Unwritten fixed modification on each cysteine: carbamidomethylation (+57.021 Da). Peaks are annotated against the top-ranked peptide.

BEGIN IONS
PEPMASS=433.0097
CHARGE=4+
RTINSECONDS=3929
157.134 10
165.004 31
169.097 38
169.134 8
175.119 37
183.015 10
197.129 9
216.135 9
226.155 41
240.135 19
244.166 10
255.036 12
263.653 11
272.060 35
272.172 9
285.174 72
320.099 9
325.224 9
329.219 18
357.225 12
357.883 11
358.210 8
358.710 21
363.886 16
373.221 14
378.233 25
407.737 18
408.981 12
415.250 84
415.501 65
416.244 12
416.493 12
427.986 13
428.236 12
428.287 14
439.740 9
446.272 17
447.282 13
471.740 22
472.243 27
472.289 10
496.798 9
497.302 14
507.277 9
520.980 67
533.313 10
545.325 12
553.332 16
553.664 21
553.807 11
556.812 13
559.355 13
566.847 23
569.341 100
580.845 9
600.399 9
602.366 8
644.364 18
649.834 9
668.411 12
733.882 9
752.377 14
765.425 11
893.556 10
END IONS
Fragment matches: 175.119 = y1+ +R, 272.172 = y2+ +P, 373.221 = y3+ +T, 472.289 = y4+ +V, 569.341 = y5+ +P, 285.174 = y5++, 668.411 = y6+ +V, 893.556 = y8+ +PK, 447.282 = y8++, 566.847 = y11++ +PAA, 378.233 = y11+++, 602.366 = y12++ +A, 497.302 = y15+++ +ASK, 520.980 = y16+++ +A, 553.332 = y17+++ +P, 415.250 = y17++++, 169.097 = b2+ +AP, 240.135 = b3+ +A, 263.653 = b6++ +ASK, 765.425 = b9+ +APA, 580.845 = b13++, 169.134 = int VP-CO, 197.129 = int VP, 216.135 = int SK, 226.155 = int PK, 325.224 = int PKV, 358.210 = int AASK, 415.501 = y17++++ 13C, 553.664 = y17+++ 13C
Likeliest peptide: APAASKAPAAPKVPVTPR
Certainty: firm
Molecular formula: C78H133N23O21 | Calculated monoisotopic mass: 1728.0046 Da | Mass error: +2.9 ppm | Cleavages seen: 13 of 17 | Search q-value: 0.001 | Protein match: Protein NYNRIN (NYNRIN, Q9P2P1) | Neutral mass: 1728.010 Da | Residues the ladder does not order: A4-K6, P8-A9, P11-K12

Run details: Sample species: Homo sapiens. Recorded for this sample: run type: fraction series; strain: HEK293; material: isolated nuclei; treatment: cross-linked with Azide-A-DSBSO; dose: 4 mM; extract: DBCO-enriched cross-linked peptides. The proteins were cleaved with trypsin. Acquisition details: instrument Orbitrap Exploris 480, fragmentation HCD.